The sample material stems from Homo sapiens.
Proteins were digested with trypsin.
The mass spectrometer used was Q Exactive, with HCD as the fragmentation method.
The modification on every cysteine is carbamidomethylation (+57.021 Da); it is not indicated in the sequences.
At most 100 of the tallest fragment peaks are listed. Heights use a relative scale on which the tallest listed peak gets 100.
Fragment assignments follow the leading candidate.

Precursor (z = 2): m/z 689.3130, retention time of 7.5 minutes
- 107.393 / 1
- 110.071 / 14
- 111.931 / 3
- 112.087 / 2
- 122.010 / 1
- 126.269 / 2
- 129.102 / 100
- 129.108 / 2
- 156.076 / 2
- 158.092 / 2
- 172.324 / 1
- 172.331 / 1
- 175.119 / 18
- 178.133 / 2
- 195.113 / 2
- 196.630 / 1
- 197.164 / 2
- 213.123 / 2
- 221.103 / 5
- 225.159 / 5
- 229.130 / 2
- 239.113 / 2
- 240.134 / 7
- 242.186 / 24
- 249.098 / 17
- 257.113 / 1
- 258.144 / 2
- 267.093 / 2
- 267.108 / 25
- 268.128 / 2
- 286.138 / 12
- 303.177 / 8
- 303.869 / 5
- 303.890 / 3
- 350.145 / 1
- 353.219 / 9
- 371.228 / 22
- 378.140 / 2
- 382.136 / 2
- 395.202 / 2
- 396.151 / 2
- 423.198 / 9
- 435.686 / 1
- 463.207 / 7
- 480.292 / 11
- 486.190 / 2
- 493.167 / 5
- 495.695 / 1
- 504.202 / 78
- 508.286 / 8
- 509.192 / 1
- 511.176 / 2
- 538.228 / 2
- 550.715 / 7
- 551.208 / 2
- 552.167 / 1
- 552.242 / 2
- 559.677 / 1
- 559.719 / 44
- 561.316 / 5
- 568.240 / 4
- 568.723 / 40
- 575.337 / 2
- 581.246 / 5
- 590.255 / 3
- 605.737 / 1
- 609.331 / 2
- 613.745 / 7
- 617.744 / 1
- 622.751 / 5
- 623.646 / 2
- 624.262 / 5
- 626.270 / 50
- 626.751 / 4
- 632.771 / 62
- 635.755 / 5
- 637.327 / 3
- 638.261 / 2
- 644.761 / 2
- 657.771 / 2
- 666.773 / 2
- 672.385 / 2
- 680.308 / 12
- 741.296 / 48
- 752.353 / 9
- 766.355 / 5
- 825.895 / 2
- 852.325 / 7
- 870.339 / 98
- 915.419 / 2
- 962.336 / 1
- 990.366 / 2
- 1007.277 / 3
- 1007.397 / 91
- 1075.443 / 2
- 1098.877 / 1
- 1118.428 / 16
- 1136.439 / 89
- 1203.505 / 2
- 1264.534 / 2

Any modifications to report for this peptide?
No, none to report.

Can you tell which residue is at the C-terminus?
Arginine, symbol R.

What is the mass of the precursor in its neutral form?
The value is 1376.611 Da, the product of (m/z − 1.00728) and 2.

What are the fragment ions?
y1 +R 175.119; y3 +GA 303.177; y4 +C 463.207; y5 +Y 626.270; y6 +D 741.296; y7 +E 870.339; y8 +H 1007.397; y8²⁺ 504.202; y9 +E 1136.439; y9²⁺ 568.723; y10 +K 1264.534; y10²⁺ 632.771; b2 +LK 242.186; b3 +E 371.228; b4 +H 508.286; b5 +E 637.327; b6 +D 752.353; b7 +Y 915.419; b8 +C 1075.443; b8²⁺ 538.228; b10 +GA 1203.505; y1-NH3 158.092; y2-NH3 229.130; y7-H2O 852.325; y8-NH3 990.366; y9-H2O 1118.428; y9-H2O²⁺ 559.719; y10-NH3²⁺ 624.262; b2-NH3 225.159; b3-H2O 353.219; a4 480.292; a5 609.331; precursor-H2O²⁺ 680.308; internal EH-CO 239.113; internal KE-H2O 240.134; internal EH-H2O 249.098; internal KE 258.144; internal EH 267.108; internal EHE-H2O 378.140; internal HED 382.136; internal KEH 395.202; internal EHE 396.151; internal EHED 511.176; immonium H 110.071; immonium R-NH3 112.087

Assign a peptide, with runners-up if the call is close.
LKEHEDYCGAR, high, 99%